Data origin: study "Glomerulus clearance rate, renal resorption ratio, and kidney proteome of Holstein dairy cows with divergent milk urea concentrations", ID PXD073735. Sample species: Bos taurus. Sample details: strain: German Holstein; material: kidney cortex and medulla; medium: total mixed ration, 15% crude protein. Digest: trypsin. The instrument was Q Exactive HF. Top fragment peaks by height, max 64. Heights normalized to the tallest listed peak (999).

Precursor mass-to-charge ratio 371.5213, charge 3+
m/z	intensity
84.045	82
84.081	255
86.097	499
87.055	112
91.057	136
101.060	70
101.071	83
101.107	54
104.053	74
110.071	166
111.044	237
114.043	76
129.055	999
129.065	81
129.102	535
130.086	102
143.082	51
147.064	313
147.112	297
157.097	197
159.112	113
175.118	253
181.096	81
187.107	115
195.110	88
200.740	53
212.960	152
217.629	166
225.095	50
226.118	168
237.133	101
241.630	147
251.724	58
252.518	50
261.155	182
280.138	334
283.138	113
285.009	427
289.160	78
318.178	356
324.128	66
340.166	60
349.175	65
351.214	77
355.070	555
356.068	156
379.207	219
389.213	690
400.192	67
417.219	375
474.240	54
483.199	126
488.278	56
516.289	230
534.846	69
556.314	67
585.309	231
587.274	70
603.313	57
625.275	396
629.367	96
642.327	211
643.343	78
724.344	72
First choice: AAHVMDVAGNK, 99%
PTMs: none
Chemical formula: C46H77N15O15S
Backbone bonds with an ion: 9 of 10
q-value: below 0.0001
From protein: Acyl-CoA dehydrogenase family member 11 (ACAD10, A0A3Q1M516)
Organism: Bos taurus
Observed mass: 1111.542 Da
Order taken from the database: none
Explained peaks: 84.081 imm K-NH3, 87.055 imm N, 101.107 imm K, 104.053 imm M, 110.071 imm H, 129.102 y1-H2O, 130.086 y1-NH3, 143.082 b2, 147.112 y1, 195.110 y4(2+), 261.155 y2, 280.138 b3, 318.178 y3, 351.214 a4, 379.207 b4, 389.213 y4, 483.199 int(HVMD), 488.278 y5, 603.313 y6, 625.275 b6, 724.344 b7